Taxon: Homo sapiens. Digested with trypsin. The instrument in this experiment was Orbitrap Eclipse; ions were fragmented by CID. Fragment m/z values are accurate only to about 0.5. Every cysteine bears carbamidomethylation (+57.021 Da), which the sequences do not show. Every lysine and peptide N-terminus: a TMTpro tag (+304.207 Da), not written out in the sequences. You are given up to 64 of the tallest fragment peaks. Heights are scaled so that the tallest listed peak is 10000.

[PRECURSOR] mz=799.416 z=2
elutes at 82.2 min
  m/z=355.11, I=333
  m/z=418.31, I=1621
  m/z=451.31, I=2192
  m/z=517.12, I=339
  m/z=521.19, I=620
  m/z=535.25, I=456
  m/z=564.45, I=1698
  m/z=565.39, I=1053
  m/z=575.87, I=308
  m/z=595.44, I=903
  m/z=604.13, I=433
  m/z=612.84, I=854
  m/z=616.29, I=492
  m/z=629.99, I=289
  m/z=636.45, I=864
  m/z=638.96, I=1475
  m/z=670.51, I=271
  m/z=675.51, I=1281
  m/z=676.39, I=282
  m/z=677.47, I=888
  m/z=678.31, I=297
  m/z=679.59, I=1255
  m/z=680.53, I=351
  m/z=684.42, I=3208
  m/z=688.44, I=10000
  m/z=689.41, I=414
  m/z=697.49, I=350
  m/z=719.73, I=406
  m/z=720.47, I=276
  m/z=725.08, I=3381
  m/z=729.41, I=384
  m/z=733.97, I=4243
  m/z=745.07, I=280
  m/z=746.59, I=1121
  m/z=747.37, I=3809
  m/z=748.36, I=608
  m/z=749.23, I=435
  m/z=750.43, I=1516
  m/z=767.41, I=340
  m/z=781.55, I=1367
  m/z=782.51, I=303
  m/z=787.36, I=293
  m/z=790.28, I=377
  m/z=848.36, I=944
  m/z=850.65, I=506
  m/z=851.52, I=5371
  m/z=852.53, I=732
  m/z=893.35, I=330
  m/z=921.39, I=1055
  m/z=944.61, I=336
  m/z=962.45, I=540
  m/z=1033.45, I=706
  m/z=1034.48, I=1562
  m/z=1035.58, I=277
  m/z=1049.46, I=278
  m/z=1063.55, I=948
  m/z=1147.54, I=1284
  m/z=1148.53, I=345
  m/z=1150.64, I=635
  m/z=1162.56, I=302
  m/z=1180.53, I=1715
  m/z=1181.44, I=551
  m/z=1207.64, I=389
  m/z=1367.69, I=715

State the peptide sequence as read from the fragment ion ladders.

Precursor neutral mass is 1596.817 Da (m/z 799.416, charge state 2+).

The y-ion series, read from the C-terminus, with a start of 19.018 (water plus a proton):
y 535.25: +516.23 = an unassigned stretch
y 747.37: +212.12 = a gap that may be D + P, or L/I + V (this step gives no order)
y 848.36: +100.99 = T
y 962.45: +114.09 = N
y 1033.45: +71.00 = A
y 1180.53: +147.08 = F
Gap between the last y ion and the whole peptide (MH+): 417.29 = L/I with the terminal +304.21

Stepping through the b ions from the N-terminus, beginning from a proton (1.007):
b1 418.31: +417.30 = L/I with the terminal +304.21
b2 565.39: +147.08 = F
b3 636.45: +71.06 = A
b4 750.43: +113.98 = N
b5 851.52: +101.09 = T
b7 1063.55: +212.03 = a gap that may be D + P, or L/I + V (this step gives no order)
b8 1150.64: +87.09 = S
b9 1207.64: +57.00 = G
b10 1367.69: +160.05 = C(+57.02)
Gap from the last b ion to MH+ - H2O: 212.12 = a gap that may be D + P, or L/I + V (this step gives no order)

Putting the steps together: LFANT[gap 212.03]SGC[gap 212.12]. This is not a full sequence. Read L as L or I.

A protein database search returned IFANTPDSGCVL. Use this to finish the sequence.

Gap 212.03 -> PD (212.080)
Gap 212.12 -> VL (212.152)
The whole peptide comes to 1596.814 Da, against 1596.817 measured.

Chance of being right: 99%
Peak annotations:
- 418.31: b1
- 535.25: y5
- 565.39: b2
- 636.45: b3
- 729.41: y7-H2O
- 747.37: y7
- 748.36: y7 13C
- 750.43: b4
- 848.36: y8
- 851.52: b5
- 852.53: b5 13C
- 962.45: y9
- 1033.45: y10
- 1063.55: b7
- 1150.64: b8
- 1162.56: y11-H2O
- 1180.53: y11
- 1181.44: y11 13C
- 1207.64: b9
- 1367.69: b10